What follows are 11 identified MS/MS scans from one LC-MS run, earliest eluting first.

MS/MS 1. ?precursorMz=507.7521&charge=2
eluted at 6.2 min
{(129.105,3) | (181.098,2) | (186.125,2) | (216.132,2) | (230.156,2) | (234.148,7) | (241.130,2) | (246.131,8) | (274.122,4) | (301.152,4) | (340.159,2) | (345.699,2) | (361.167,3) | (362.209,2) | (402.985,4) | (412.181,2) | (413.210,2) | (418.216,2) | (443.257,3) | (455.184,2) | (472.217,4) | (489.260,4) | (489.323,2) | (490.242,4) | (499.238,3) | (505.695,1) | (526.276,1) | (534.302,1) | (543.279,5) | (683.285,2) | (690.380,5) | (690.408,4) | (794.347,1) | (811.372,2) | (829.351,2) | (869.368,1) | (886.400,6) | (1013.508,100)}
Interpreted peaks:
y5: 543.279
y9: 886.400
b2: 186.125
b3: 301.152
b5: 472.217
b8: 811.372
y9-NH3: 869.368
b4-H2O: 340.159
b5-NH3: 455.184
b8-NH3: 794.347
parent-NH3 2+: 499.238
Shortlist: {"KGDGNPNQGK": "almost certain"}
Error: +0.6 ppm
Bond coverage: 5 of 9
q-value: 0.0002
Source protein: Ribosome-binding protein 1 (Rrbp1, Q99PL5)
Stretches of unproven order: G4-N5, P6-Q8, G9-K10

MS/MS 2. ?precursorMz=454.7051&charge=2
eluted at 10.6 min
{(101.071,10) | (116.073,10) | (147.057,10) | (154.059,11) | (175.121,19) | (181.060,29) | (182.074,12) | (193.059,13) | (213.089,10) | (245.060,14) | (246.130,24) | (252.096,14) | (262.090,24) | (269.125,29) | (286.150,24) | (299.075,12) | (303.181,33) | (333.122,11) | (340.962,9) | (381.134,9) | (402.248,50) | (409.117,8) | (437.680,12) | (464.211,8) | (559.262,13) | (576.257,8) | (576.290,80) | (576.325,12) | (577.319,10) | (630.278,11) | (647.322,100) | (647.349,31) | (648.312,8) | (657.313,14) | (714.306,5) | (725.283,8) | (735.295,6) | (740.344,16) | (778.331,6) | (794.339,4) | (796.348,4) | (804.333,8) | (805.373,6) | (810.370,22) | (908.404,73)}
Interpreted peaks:
y1: 175.121
y2: 303.181
y3: 402.248
y4: 576.290
y5: 647.322
b2: 262.090
b3: 333.122
y2-NH3: 286.150
y4-NH3: 559.262
b2-NH3: 245.060
b3-CH4SO: 269.125
Q immonium: 101.071
Shortlist: {"NM[+15.9949]AC[+71.0371]VQR": "highly likely"}
Source protein: Transgelin-2 (Tagln2, Q9WVA4)

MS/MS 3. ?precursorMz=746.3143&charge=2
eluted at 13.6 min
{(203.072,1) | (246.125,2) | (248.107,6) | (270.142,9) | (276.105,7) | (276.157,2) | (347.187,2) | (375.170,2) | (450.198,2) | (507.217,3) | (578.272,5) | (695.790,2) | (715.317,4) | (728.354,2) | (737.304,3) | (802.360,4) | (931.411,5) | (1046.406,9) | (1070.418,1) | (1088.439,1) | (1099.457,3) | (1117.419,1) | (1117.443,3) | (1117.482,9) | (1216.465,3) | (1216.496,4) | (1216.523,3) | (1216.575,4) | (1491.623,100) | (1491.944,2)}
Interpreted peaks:
y2: 276.157
y3: 450.198
y4: 507.217
y6: 715.317
y7: 802.360
y8: 931.411
y9: 1046.406
y10: 1117.443
y11: 1216.523
y12 2+: 695.790
b2: 276.105
b3: 375.170
b11: 1216.465
y10-H2O: 1099.457
a2: 248.107
parent-H2O 2+: 737.304
parent: 1491.623
Shortlist: {"TC[+71.0371]VADESHAGC[+71.0371]EK": "highly likely"}
Source protein: Albumin (ALB, P02769)

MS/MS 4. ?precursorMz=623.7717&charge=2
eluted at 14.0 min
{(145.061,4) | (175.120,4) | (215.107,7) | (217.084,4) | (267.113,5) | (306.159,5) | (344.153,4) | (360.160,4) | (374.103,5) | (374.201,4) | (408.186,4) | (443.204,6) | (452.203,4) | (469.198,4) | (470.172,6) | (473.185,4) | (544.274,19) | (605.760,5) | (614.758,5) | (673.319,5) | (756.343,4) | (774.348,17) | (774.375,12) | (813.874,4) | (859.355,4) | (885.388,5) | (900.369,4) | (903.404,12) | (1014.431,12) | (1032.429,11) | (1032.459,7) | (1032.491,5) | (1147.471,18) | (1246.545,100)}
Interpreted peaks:
y1: 175.120
y2: 306.159
y4: 544.274
y5: 673.319
y6: 774.348
y7: 903.404
y7 2+: 452.203
y8: 1032.429
y9: 1147.471
b4: 473.185
y6-H2O: 756.343
y7-H2O: 885.388
y7-H2O 2+: 443.204
y8-H2O: 1014.431
parent-H2O 2+: 614.758
parent: 1246.545
Shortlist: {"VDEETEHTMR": "almost certain"}
Error: -0.6 ppm
Bond coverage: 8 of 9
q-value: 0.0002
Source protein: Collagen alpha-1(XII) chain (Col12a1, Q60847)
Stretches of unproven order: H7-T8

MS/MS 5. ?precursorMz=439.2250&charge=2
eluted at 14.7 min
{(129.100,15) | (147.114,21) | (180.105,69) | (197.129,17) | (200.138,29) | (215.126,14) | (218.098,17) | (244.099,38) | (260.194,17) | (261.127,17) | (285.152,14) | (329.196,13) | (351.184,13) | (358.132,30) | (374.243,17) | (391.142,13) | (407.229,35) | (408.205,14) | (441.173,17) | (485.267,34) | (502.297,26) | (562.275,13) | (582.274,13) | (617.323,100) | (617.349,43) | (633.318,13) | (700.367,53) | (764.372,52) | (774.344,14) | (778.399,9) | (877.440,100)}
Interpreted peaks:
y1: 147.114
y2: 260.194
y3: 374.243
y4: 502.297
y5: 617.323
y6: 764.372
b2: 261.127
y4-NH3: 485.267
y6-CH4SO: 700.367
b2-CH4SO: 197.129
parent-CH4SO 2+: 407.229
Shortlist: {"LM(+15.99)DQNLK": "almost certain"}
Error: -2.3 ppm
Bond coverage: 6 of 6
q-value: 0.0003
Stretches of unproven order: none

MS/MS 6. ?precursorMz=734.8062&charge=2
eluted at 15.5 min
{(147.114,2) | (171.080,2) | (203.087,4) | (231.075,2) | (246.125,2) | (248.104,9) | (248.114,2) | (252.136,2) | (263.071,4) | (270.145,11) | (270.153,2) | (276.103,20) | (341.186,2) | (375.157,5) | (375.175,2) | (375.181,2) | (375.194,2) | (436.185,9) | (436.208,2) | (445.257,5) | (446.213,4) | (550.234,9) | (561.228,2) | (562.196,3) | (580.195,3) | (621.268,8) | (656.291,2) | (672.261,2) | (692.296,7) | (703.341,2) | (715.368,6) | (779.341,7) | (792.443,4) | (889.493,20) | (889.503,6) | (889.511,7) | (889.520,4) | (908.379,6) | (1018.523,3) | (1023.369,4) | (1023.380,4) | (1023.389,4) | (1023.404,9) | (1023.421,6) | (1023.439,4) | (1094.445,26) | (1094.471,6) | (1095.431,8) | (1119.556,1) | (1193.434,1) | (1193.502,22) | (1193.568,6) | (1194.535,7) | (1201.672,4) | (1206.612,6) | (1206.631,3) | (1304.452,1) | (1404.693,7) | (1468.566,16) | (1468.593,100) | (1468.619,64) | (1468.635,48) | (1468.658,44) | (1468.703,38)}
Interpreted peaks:
y1: 147.114
y3: 436.185
y4: 550.234
y5: 621.268
y6: 692.296
y7: 779.341
y8: 908.379
y9: 1023.404
y10: 1094.445
y11: 1193.502
b2: 276.103
b3: 375.175
b4: 446.213
b5: 561.228
b6-H2O: 672.261
a2: 248.104
Shortlist: {"TC[+71.0371]VADESAANC[+71.0371]DK": "highly likely"}
Source protein: Albumin (Alb, P07724)

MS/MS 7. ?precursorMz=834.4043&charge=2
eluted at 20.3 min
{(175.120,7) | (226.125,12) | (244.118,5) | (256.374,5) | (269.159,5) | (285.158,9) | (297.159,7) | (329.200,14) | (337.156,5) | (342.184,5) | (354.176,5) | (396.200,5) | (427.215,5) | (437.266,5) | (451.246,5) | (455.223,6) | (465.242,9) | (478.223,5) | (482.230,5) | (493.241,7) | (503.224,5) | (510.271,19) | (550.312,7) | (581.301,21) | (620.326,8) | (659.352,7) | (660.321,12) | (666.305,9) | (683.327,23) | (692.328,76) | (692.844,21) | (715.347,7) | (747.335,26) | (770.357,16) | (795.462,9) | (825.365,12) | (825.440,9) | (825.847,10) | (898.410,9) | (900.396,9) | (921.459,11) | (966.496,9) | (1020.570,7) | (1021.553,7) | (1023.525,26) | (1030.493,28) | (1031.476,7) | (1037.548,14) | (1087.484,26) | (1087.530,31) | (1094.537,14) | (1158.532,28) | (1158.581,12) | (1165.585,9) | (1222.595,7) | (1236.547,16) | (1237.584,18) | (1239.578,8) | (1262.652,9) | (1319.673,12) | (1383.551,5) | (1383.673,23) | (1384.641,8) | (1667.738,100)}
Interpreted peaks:
y1: 175.120
y3: 329.200
y6: 747.335
y9: 1030.493
y10: 1087.484
y11: 1158.532
y14: 1383.673
y14 2+: 692.328
b3: 285.158
b6: 510.271
b7: 581.301
b13: 1165.585
y9-CH4SO: 966.496
y14-H2O 2+: 683.327
b6-NH3: 493.241
b8-H2O: 620.326
internal PGAA: 297.159
Shortlist: {"VGQPGAAGPVSPM[+15.9949]C[+71.0371]PGR": "highly likely"}
Source protein: Alpha-2-HS-glycoprotein (Ahsg, P29699)

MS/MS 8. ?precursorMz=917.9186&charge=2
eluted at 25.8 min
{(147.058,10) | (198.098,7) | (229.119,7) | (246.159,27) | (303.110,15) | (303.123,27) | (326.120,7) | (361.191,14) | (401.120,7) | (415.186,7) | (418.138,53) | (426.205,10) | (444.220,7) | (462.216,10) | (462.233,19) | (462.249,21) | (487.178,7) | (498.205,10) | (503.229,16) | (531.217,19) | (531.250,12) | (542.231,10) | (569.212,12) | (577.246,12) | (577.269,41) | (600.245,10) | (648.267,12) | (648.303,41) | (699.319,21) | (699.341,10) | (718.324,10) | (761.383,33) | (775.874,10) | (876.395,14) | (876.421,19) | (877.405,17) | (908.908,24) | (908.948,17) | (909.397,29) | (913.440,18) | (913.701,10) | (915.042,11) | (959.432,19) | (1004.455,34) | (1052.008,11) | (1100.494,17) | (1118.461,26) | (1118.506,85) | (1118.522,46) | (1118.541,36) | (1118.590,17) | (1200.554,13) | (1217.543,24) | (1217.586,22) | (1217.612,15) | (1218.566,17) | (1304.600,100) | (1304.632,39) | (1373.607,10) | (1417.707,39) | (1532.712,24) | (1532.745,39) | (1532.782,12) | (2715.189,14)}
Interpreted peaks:
y2: 246.159
y4: 462.233
y5: 577.269
y6: 648.303
y7: 761.383
y8: 876.395
y9: 1004.455
y10: 1118.506
y11: 1217.586
y12: 1304.600
y13: 1417.707
y14: 1532.712
b2: 303.110
b3: 418.138
b4: 531.217
b8: 959.432
b12: 1373.607
y4-H2O: 444.220
y10-H2O: 1100.494
y11-NH3: 1200.554
b3-NH3: 401.120
b5-H2O: 600.245
b6-H2O: 699.319
a1: 147.058
a4: 503.229
parent-H2O 2+: 908.908
parent-NH3 2+: 909.397
internal DL: 229.119
internal DLAD: 415.186
Shortlist: {"C[+71.0371]QDLSVNQDLADTDAR": "highly likely"}
Source protein: Annexin A1 (Anxa1, P10107)

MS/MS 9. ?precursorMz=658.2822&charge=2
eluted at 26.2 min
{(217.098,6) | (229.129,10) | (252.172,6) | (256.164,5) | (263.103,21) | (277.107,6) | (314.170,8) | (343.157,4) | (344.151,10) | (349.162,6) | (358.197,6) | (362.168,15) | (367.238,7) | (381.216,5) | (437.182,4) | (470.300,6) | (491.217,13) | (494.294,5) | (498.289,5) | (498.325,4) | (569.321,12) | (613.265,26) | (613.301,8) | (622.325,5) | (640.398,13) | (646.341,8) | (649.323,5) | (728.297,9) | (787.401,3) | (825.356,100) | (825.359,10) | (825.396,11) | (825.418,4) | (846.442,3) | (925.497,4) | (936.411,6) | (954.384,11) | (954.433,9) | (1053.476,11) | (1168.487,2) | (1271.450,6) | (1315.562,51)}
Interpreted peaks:
y2: 349.162
y4: 613.265
y5: 728.297
y6: 825.356
y7: 954.384
y8: 1053.476
y9: 1168.487
b2: 263.103
b3: 362.168
b4: 491.217
b3-H2O: 344.151
parent: 1315.562
Shortlist: {"FDVEPDTYC[+71.0371]R": "highly likely"}
Source protein: Procollagen C-endopeptidase enhancer 1 (Pcolce, Q61398)

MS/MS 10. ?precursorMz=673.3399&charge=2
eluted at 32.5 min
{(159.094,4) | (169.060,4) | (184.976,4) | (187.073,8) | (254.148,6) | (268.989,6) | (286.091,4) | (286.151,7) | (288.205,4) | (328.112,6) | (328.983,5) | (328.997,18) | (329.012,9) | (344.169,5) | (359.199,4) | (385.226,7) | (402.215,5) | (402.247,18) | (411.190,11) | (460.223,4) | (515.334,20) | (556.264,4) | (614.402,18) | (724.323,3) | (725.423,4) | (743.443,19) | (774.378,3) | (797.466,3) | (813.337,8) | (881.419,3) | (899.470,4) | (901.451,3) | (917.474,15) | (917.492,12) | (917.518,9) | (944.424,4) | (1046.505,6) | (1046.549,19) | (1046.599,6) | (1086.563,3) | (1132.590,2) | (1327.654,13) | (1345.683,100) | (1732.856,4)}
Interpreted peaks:
y2: 288.205
y3: 402.247
y4: 515.334
y5: 614.402
y6: 743.443
y7: 917.492
y8: 1046.549
b2: 187.073
y3-NH3: 385.226
y6-H2O: 725.423
y7-H2O: 899.470
b2-H2O: 169.060
b4-H2O: 411.190
b7-H2O: 813.337
parent: 1345.683
Shortlist: {"EGIEC[+71.0371]EVINLR": "highly likely"}
Source protein: Pyruvate dehydrogenase E1 component subunit beta, mitochondrial (Pdhb, Q9D051)

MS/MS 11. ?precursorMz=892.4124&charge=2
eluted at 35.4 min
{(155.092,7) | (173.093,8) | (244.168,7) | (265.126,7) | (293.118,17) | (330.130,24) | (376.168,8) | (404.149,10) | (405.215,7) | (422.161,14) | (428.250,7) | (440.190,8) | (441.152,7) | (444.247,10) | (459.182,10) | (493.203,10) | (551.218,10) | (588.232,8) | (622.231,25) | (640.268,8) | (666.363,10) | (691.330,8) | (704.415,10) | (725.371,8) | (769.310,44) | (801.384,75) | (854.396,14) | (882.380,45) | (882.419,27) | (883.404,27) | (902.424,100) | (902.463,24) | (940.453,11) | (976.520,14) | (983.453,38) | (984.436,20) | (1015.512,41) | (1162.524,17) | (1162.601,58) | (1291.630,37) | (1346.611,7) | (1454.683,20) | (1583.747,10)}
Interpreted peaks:
y2: 244.168
y4: 444.247
y7: 801.384
y8: 902.424
y9: 1015.512
y10: 1162.601
y11: 1291.630
y12: 1454.683
y13: 1583.747
b3: 330.130
b5: 622.231
b6: 769.310
b7: 882.380
b8: 983.453
a2: 173.093
a7: 854.396
parent-H2O 2+: 883.404
Shortlist: {"AEEYEFLTPMEEAPK": "almost certain"}
Error: +4.5 ppm
Bond coverage: 9 of 14
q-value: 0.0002
Source protein: Rho GDP-dissociation inhibitor 1 (Arhgdia, Q99PT1)
Stretches of unproven order: A1-E2, P9-E11, E12-A13, P14-K15

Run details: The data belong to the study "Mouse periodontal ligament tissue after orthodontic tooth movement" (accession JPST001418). Sample source (organism): Mus musculus. PFA-fixed, EDTA-decalcified cryosections, laser microdissection; SDS extraction, in-gel trypsin digestion; nanoLC C18 40-min gradient on TripleTOF 5600+, data-dependent acquisition, triplicate injections; Mascot search, spectral counting. Sample details: strain: C57BL/6J; material: periodontal ligament, mesial side (compression); treatment: orthodontic tooth movement (Ni-Ti coil spring, 25 gf); time: 14 days. The peptides result from digestion with trypsin. The measurements were made on TripleTOF 5600.